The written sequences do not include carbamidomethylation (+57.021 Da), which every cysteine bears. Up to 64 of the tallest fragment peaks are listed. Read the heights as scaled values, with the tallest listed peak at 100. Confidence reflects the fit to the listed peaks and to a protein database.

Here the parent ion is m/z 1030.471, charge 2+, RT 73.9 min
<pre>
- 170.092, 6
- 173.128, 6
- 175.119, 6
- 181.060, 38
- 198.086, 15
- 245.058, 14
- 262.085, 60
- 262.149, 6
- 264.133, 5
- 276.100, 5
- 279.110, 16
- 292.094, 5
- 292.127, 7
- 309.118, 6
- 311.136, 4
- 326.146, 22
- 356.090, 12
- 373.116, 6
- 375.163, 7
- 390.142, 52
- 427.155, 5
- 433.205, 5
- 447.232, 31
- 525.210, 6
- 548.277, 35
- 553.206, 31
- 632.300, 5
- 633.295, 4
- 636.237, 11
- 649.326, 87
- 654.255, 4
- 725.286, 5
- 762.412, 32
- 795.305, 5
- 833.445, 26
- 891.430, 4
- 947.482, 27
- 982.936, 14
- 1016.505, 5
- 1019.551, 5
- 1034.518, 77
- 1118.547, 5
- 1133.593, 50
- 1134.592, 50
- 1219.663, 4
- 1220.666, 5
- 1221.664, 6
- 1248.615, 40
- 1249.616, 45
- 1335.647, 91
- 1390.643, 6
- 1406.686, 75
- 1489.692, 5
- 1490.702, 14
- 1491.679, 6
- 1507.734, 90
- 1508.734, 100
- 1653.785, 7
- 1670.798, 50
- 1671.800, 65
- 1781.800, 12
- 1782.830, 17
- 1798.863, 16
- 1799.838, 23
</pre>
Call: NM(+15.99)QYTASDVSNAITTGQSR (99%)
Share of listed intensity explained: 85% | Backbone bonds with an ion: 16 of 18 | Precursor neutral mass: 2058.927 Da
Interpreted peaks: {"1508.734": "y15+ isotope", "1335.647": "y13+", "1507.734": "y15+", "649.326": "y6+", "1034.518": "y10+", "1406.686": "y14+", "1671.800": "y16+ isotope", "262.085": "b2+", "390.142": "b3+", "1134.592": "y11+ isotope", "1133.593": "y11+", "1670.798": "y16+", "1249.616": "y12+ isotope", "1248.615": "y12+", "548.277": "y5+", "762.412": "y7+", "553.206": "b4+", "447.232": "y4+", "947.482": "y9+", "833.445": "y8+", "326.146": "b3-CH4SO+", "1798.863": "y17+", "198.086": "b2-CH4SO+", "245.058": "b2-NH3+", "1490.702": "y15-NH3+", "636.237": "b5-H2O+", "1653.785": "y16-NH3+", "292.127": "int QY", "262.149": "y2+", "525.210": "a4+", "373.116": "b3-NH3+", "175.119": "y1+", "276.100": "int M(+15.99)Q", "264.133": "int QY-CO", "632.300": "y6-NH3+", "725.286": "b6+", "1016.505": "y10-H2O+", "795.305": "b7-NH3+", "654.255": "b5+"}

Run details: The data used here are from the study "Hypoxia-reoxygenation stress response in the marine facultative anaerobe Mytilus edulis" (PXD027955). Taxon: Mytilus edulis. The proteins had been digested by trypsin. What were the spectra measured on? Q Exactive.